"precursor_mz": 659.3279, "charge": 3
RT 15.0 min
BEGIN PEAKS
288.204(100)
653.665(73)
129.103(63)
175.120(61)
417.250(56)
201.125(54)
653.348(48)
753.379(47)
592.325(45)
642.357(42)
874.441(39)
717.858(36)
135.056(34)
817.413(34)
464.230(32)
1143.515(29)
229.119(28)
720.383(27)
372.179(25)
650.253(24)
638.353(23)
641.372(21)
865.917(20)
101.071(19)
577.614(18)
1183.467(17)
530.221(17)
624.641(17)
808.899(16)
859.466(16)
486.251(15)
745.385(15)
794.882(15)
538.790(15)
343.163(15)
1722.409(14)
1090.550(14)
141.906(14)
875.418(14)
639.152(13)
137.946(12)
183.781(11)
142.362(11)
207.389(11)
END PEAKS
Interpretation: DLNQASRDENIQKAMSR
Probability correct: 99%
Modified residues: none
Formula: C78H134N28O30S
Monoisotopic mass: 1974.9541 Da
Mass error: +3.9 ppm
Matched intensity: 39%
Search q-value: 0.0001
Species: Acididesulfobacillus acetoxydans
Residues the ladder does not order: D1-L2, S6-N10, A14-S16
Fragment annotation: 175.12 -> y1, 464.23 -> y4, 592.33 -> y5, 720.38 -> y6, 717.86 -> y12^2, 753.38 -> y13^2, 817.41 -> y14^2, 874.44 -> y15^2, 229.12 -> b2, 343.16 -> b3, 1143.52 -> b10, 808.90 -> y14-NH3^2, 865.92 -> y15-NH3^2, 201.13 -> a2, 101.07 -> imm Q

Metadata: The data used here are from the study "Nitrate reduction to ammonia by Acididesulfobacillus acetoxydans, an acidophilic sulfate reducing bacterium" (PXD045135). The specimen is from Acididesulfobacillus acetoxydans. Conditions of this sample: strain: DSM 29876; material: cells; medium: anoxic basal medium with glycerol and yeast extract; time: mid-exponential phase; treatment: sulfate as electron acceptor (20 mM sulfate). The protease used was trypsin. Instrument: Orbitrap Exploris 480, HCD.